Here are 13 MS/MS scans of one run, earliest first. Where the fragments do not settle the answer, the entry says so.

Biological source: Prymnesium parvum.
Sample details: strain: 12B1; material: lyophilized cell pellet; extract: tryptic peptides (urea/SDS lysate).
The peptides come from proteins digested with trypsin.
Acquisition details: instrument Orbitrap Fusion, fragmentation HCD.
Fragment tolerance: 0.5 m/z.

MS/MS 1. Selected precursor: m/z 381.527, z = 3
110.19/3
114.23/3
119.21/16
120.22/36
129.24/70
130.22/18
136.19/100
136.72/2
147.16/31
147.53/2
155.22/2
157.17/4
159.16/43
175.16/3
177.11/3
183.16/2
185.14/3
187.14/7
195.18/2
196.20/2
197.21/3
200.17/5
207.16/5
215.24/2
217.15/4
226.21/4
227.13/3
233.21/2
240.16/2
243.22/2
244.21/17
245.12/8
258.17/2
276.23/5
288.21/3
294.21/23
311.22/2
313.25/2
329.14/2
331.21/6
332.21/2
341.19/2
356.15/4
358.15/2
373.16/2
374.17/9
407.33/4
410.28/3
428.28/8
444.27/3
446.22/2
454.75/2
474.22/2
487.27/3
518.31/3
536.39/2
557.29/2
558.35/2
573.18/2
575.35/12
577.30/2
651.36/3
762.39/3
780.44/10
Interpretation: YAKEDEIFK [low, 50%]; alternatively YAKEDELFK [low, 50%]
Measured neutral mass: 1141.559 Da
Fragment annotation under the best match: y1 = 147.16, y2 = 294.21, y3 = 407.33, y4 = 536.39, y5 = 651.36, y6 = 780.44, y1-H2O = 129.24, y2-H2O = 276.23, b2-H2O = 217.15, a2 = 207.16, immonium F = 120.22, immonium Y = 136.19

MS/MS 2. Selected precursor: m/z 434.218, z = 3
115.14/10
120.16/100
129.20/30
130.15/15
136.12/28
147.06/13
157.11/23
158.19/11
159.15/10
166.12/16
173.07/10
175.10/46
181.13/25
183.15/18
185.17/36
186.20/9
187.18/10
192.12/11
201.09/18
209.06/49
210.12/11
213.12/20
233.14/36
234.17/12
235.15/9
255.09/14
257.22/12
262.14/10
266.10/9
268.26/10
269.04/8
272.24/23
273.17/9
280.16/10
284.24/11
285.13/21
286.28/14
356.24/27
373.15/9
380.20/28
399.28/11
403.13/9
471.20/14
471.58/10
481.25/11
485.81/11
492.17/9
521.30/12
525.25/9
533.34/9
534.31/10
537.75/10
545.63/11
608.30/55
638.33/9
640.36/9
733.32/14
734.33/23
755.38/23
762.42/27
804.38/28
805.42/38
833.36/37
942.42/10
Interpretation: VLFHAAEC[+57.0215]TPR [high, 99%]
Theoretical neutral mass: 1299.6394 Da; Protein match: Uncharacterized protein (AB1Y20_017560, A0AB34JM45); Location: 19-29; Measured neutral mass: 1299.632 Da
Fragment annotation: y1 = 175.10, y2 = 272.24, y3 = 373.15, y4 = 533.34, y6 = 733.32, y7 = 804.38, y8^2+ = 471.20, b2 = 213.12, y1-H2O = 157.11, a2 = 185.17, immonium F = 120.16

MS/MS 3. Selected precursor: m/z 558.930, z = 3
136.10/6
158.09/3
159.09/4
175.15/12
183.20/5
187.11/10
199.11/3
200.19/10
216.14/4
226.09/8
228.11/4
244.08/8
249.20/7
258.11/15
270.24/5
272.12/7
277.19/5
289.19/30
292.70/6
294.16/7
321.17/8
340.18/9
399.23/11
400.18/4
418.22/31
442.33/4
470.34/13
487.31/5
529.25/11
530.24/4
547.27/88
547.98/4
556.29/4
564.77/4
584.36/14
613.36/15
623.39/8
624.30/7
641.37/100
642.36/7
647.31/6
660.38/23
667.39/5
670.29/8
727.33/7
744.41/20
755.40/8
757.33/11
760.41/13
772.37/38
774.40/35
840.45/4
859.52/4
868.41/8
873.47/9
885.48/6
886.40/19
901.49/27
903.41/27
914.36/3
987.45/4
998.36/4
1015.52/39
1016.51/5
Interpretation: RLEANGMENIEENR [high, 99%]
Theoretical neutral mass: 1673.7791 Da; Protein match: Fructose-bisphosphate aldolase (AB1Y20_009812, A0AB34K5M0); Location: 74-87; Measured neutral mass: 1673.768 Da
Fragment annotation: y1 = 175.15, y2 = 289.19, y3 = 418.22, y4 = 547.27, y5 = 660.38, y6 = 774.40, y7 = 903.41, b2 = 270.24, b3 = 399.23, b3^2+ = 200.19, b4 = 470.34, b5 = 584.36, b5^2+ = 292.70, b6 = 641.37, b6^2+ = 321.17, b7 = 772.37, b8 = 901.49, b9 = 1015.52, b10^2+ = 564.77, y1-NH3 = 158.09, y2-NH3 = 272.12, y4-H2O = 529.25, y6-NH3 = 757.33, y7-H2O = 885.48, y7-NH3 = 886.40, b6-H2O = 623.39, b7-NH3 = 755.40, a6 = 613.36

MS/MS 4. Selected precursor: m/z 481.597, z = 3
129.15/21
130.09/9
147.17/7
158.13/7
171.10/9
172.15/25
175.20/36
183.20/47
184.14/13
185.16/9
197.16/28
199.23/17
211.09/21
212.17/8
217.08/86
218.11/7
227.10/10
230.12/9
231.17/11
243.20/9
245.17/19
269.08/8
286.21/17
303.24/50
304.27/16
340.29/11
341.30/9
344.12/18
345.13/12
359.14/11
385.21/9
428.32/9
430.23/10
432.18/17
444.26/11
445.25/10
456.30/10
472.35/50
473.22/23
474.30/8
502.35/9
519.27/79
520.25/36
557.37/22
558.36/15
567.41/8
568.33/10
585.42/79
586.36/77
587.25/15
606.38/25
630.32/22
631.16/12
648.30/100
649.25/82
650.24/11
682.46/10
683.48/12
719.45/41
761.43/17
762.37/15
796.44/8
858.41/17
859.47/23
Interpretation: KTEILPIESEQR [high, 99%]
Theoretical neutral mass: 1441.7777 Da; Measured neutral mass: 1441.769 Da
Fragment annotation: y1 = 175.20, y2 = 303.24, y3 = 432.18, y4 = 519.27, y5 = 648.30, y6 = 761.43, y7 = 858.41, b2 = 230.12, b4 = 472.35, b5 = 585.42, b6 = 682.46, y1-NH3 = 158.13, y2-NH3 = 286.21, y5-H2O = 630.32, b5-H2O = 567.41, a5 = 557.37, y4 13C = 520.25, y5-H2O 13C = 631.16

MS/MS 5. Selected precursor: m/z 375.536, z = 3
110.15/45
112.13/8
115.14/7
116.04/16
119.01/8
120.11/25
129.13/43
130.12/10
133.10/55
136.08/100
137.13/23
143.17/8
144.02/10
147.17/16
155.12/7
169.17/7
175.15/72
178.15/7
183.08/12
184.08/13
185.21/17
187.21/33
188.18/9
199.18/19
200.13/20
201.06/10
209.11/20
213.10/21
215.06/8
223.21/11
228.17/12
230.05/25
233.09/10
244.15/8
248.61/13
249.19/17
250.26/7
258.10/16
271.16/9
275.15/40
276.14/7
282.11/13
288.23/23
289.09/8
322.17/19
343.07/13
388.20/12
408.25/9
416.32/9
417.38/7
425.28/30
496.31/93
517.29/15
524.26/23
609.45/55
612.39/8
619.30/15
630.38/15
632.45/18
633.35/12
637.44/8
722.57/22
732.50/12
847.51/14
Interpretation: GAC[+57.0215]NLLAHIR [high, 99%]
Theoretical neutral mass: 1123.5920 Da; Protein match: formate--tetrahydrofolate ligase (AB1Y20_009274, A0AB34K080); Location: 468-477; Measured neutral mass: 1123.586 Da
Fragment annotation: y1 = 175.15, y2 = 288.23, y3 = 425.28, y4 = 496.31, y5 = 609.45, y6 = 722.57, b2 = 129.13, y3-NH3 = 408.25, b6-NH3 = 612.39, b3-H2O or y2-NH3 = 271.16, immonium H = 110.15

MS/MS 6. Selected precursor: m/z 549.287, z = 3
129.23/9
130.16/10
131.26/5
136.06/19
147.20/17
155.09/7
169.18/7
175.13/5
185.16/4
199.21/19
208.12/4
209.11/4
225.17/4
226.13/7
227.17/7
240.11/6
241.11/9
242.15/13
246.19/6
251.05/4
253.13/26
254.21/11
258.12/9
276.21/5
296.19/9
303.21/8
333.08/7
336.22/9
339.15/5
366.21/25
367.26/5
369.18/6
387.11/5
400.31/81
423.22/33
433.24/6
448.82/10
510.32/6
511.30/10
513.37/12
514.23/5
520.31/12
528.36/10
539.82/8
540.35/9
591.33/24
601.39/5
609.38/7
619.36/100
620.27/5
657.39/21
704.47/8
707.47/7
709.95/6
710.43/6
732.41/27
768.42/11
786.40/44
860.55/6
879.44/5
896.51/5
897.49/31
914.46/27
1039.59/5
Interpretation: DHLGPVLQEEQPGVK [high, 99%]
Theoretical neutral mass: 1644.8471 Da; Protein match: Glucosylceramidase (AB1Y20_005708, A0AB34J2U4); Location: 254-268; Measured neutral mass: 1644.839 Da
Fragment annotation: y1 = 147.20, y2 = 246.19, y3 = 303.21, y4 = 400.31, y5 = 528.36, y6 = 657.39, y7 = 786.40, y8 = 914.46, b2 = 253.13, b3 = 366.21, b4 = 423.22, b5 = 520.31, b6 = 619.36, b7 = 732.41, b8 = 860.55, y1-H2O = 129.23, y1-NH3 = 130.16, y5-H2O = 510.32, y7-H2O = 768.42, y8-H2O = 896.51, y8-NH3 = 897.49, y8-H2O^2+ = 448.82, b6-H2O = 601.39, a2 = 225.17, a6 = 591.33, y5-NH3 or y14^3+ = 511.30, b3 13C = 367.26, b6 13C = 620.27

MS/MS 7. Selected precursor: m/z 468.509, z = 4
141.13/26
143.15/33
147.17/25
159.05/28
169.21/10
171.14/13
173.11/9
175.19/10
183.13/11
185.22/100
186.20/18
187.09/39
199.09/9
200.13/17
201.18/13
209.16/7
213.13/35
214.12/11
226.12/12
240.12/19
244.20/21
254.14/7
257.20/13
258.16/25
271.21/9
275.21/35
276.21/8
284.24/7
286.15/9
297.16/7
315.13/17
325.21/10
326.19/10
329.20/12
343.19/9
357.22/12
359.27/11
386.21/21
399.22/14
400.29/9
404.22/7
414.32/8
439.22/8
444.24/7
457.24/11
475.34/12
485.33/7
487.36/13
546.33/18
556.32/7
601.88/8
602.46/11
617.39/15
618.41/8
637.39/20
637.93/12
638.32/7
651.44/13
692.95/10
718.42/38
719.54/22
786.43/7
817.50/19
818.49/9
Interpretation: IVADAQAAADKVTAAAEKK [high, 99%]
Theoretical neutral mass: 1870.0160 Da; Protein match: TolA protein (AB1Y20_022937, A0AB34JES2); Location: 559-577; Measured neutral mass: 1870.007 Da
Fragment annotation: y1 = 147.17, y2 = 275.21, y3 = 404.22, y4 = 475.34, y5 = 546.33, y6 = 617.39, y7 = 718.42, y8 = 817.50, y12^2+ = 601.88, y13^2+ = 637.39, b2 = 213.13, b3 = 284.24, b4 = 399.22, y2-H2O = 257.20, y2-NH3 = 258.16, y3-H2O = 386.21, y4-H2O = 457.24, a2 = 185.22, y6 13C = 618.41, y7 13C = 719.54, y8 13C = 818.49

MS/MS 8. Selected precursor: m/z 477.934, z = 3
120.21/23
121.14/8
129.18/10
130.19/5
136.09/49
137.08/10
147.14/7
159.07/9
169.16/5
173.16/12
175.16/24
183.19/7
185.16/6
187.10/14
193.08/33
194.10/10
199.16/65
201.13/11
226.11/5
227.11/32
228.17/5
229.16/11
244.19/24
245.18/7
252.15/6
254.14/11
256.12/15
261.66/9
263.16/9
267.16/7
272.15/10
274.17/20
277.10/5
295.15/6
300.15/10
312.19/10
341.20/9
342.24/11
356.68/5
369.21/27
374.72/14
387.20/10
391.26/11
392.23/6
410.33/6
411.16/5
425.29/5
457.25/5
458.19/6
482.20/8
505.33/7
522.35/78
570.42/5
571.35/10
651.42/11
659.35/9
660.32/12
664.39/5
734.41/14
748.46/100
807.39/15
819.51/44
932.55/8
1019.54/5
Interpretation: ILDASIAPEPIHR [high, 99%]
Theoretical neutral mass: 1430.7882 Da; Protein match: Tr-type G domain-containing protein (AB1Y20_002218, A0AB34JAH3); Location: 819-831; Measured neutral mass: 1430.780 Da
Fragment annotation: y1 = 175.16, y2 = 312.19, y3 = 425.29, y4 = 522.35, y4^2+ = 261.66, y5 = 651.42, y6 = 748.46, y6^2+ = 374.72, y7 = 819.51, y7^2+ = 410.33, y7^3+ = 274.17, y8 = 932.55, y9 = 1019.54, y12^2+ = 660.32, b2 = 227.11, b3 = 342.24, b8^2+ = 391.26, y2-NH3 = 295.15, y4-NH3 = 505.33, b5-H2O = 482.20, a2 = 199.16

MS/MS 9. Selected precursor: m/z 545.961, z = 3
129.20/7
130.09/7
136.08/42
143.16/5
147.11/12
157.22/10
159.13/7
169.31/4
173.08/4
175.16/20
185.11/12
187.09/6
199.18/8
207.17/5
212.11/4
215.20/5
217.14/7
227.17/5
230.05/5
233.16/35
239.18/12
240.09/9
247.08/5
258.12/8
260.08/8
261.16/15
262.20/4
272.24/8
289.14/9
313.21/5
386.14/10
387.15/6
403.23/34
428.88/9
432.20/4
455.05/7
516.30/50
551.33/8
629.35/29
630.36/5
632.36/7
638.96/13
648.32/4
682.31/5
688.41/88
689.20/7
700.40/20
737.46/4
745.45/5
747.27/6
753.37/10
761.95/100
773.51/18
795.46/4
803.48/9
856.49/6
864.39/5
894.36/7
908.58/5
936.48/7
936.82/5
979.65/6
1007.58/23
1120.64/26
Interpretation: IFVRPC[+57.0215]YALLNNR [high, 99%]
Theoretical neutral mass: 1634.8715 Da; Measured neutral mass: 1634.861 Da
Fragment annotation: y1 = 175.16, y2 = 289.14, y3 = 403.23, y5 = 629.35, y6 = 700.40, y7^2+ = 432.20, y10^2+ = 638.96, y11^2+ = 688.41, y12^2+ = 761.95, b2 = 261.16, b6 = 773.51, b7 = 936.48, b8 = 1007.58, y1-H2O = 157.22, y2-NH3 = 272.24, y3-NH3 = 386.14, a2 = 233.16, y4 or b4 = 516.30, y12-NH3^2+ or y12-H2O^2+ = 753.37, b9 or y9 = 1120.64, immonium Y = 136.08, y5 13C = 630.36

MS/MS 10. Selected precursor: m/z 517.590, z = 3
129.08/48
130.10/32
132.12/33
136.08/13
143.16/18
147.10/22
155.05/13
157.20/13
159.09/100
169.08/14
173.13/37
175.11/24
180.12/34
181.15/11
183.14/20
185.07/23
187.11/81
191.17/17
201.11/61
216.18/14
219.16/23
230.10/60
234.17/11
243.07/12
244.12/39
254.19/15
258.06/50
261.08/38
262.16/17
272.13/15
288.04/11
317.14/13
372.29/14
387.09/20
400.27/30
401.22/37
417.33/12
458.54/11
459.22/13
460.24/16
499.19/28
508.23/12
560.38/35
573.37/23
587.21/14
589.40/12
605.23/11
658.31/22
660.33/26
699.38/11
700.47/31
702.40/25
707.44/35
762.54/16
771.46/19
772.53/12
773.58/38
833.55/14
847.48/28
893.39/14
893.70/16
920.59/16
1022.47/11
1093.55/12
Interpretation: AWAEAEWFTSKPK [high, 99%]
Theoretical neutral mass: 1549.7565 Da; Protein match: Aconitate hydratase B (AB1Y20_016560, A0AB34IB11); Location: 181-193; Measured neutral mass: 1549.748 Da
Fragment annotation: y1 = 147.10, y2 = 244.12, y3 = 372.29, y4 = 459.22, y5 = 560.38, y6 = 707.44, y7 = 893.39, y8 = 1022.47, y9 = 1093.55, b2 = 258.06, b6 = 658.31, y1-H2O = 129.08, a2 = 230.10, immonium W = 159.09

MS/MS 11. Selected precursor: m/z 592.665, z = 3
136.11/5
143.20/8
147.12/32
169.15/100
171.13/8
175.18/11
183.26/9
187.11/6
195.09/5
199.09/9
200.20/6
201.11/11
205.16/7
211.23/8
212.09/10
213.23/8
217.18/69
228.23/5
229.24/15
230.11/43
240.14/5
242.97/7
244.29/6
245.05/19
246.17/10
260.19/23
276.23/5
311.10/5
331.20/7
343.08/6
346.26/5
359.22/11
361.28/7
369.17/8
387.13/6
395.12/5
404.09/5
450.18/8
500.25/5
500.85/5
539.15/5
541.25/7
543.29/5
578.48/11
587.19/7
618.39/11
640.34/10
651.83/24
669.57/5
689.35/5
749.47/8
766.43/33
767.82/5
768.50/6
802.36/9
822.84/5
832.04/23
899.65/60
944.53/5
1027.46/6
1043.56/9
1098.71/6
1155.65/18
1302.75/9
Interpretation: LMTQFGAKPLAMQVLK [high, 99%]
Theoretical neutral mass: 1774.9838 Da; Protein match: V-type proton ATPase subunit H (AB1Y20_004978, A0AB34J4X6); Location: 414-429; Measured neutral mass: 1774.973 Da
Fragment annotation: y1 = 147.12, y2 = 260.19, y3 = 359.22, y4^2+ = 244.29, y5 = 618.39, y6 = 689.35, y7 = 802.36, y8 = 899.65, y8^2+ = 450.18, y10 = 1098.71, y11 = 1155.65, y11^2+ = 578.48, y12 = 1302.75, y12^2+ = 651.83, y14^2+ = 766.43, y15^2+ = 832.04, b2 = 245.05, b3 = 346.26, b7 = 749.47, a2 = 217.18

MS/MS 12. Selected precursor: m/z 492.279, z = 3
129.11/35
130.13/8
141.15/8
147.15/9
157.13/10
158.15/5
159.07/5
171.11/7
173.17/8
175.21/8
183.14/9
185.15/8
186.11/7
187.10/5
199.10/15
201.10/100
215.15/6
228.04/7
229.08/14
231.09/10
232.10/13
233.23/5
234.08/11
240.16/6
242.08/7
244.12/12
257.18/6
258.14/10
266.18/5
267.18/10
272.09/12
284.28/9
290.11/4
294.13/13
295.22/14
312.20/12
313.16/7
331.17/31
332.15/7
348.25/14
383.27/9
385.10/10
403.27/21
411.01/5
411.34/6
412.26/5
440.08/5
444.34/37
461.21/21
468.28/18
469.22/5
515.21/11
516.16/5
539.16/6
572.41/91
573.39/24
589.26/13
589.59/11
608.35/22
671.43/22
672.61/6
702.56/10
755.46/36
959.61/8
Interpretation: EC[+57.0215]LLSGLLSVAGKK [high, 99%]
Theoretical neutral mass: 1473.8225 Da; Protein match: Rab GDP dissociation inhibitor (AB1Y20_017789, A0AB34JPE9); Location: 23-36; Measured neutral mass: 1473.815 Da
Fragment annotation: y1 = 147.15, y6 = 589.26, y6^2+ = 295.22, y7 = 702.56, y10 = 959.61, b2 = 290.11, b11^2+ = 572.41, y1-H2O = 129.11, y2-H2O = 257.18, y2-NH3 = 258.14, b2-H2O = 272.09, b7-H2O = 755.46, y4 or b3 = 403.27

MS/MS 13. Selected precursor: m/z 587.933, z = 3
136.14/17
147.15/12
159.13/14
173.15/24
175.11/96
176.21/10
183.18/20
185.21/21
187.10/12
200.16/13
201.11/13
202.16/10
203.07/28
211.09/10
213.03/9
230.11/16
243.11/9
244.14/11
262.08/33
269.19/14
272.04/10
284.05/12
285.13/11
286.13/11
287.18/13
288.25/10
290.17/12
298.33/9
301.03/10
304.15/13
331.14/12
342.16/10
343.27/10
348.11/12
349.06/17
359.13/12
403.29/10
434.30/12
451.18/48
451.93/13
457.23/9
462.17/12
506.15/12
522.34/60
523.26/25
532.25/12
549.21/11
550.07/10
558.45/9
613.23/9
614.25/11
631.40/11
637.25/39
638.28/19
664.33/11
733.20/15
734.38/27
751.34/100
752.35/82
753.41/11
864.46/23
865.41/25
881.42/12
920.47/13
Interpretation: AMSIM[+15.9949]NSFINDAFER [high, 99%]
Theoretical neutral mass: 1760.7862 Da; Measured neutral mass: 1760.777 Da
Fragment annotation: y1 = 175.11, y2 = 304.15, y3 = 451.18, y4 = 522.34, y5 = 637.25, y7 = 864.46, b2 = 203.07, b3 = 290.17, b4 = 403.29, b6 = 664.33, y2-NH3 = 287.18, b5-H2O = 532.25, a3 = 262.08, y8^2+ or b9^2+ = 506.15, y6 or b7 = 751.34, y4 13C = 523.26, y5 13C = 638.28